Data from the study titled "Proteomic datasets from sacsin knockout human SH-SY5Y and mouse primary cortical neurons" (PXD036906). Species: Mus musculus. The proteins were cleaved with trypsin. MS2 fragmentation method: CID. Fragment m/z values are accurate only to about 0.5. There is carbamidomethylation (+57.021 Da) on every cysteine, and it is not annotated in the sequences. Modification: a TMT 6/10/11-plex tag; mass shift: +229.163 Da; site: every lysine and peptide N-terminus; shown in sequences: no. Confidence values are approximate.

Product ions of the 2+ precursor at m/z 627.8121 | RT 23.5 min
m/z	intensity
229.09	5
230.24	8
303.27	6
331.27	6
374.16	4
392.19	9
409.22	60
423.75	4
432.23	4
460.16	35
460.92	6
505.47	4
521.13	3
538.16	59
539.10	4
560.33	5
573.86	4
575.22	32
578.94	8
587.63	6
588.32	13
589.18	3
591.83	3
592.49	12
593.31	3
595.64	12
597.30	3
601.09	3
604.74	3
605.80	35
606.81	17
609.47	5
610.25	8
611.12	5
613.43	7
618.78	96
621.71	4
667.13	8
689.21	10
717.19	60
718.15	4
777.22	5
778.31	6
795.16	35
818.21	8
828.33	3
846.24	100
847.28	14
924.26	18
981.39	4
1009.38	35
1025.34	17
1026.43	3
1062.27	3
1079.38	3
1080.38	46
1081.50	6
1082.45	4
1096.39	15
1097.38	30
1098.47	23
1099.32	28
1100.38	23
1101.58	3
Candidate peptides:
1. TEQEEYAR, confident, 99%
Mods: only the fixed ones
Calculated monoisotopic mass: 1253.6091 Da
Share of listed intensity explained: 66%
Bonds covered: 7 of 7
Protein match: Threonine--tRNA ligase, mitochondrial (Tars2, Q3UQ84)
Protein's organism: Mus musculus
Residues the ladder does not order: none
Identified fragments:
* 229.09 = y2-NH3
* 331.27 = b1
* 392.19 = y3-NH3
* 409.22 = y3
* 432.23 = a2
* 460.16 = b2
* 521.13 = y4-NH3
* 538.16 = y4
* 539.10 = y4 13C
* 560.33 = a3
* 588.32 = b3
* 589.18 = b3 13C
* 618.78 = parent-H2O++
* 667.13 = y5
* 689.21 = a4
* 717.19 = b4
* 718.15 = b4 13C
* 777.22 = y6-H2O
* 778.31 = y6-NH3
* 795.16 = y6
* 818.21 = a5
* 828.33 = b5-H2O
* 846.24 = b5
* 847.28 = b5 13C
* 924.26 = y7
* 981.39 = a6
* 1009.38 = b6
* 1062.27 = b7-H2O
* 1080.38 = b7
* 1081.50 = b7 13C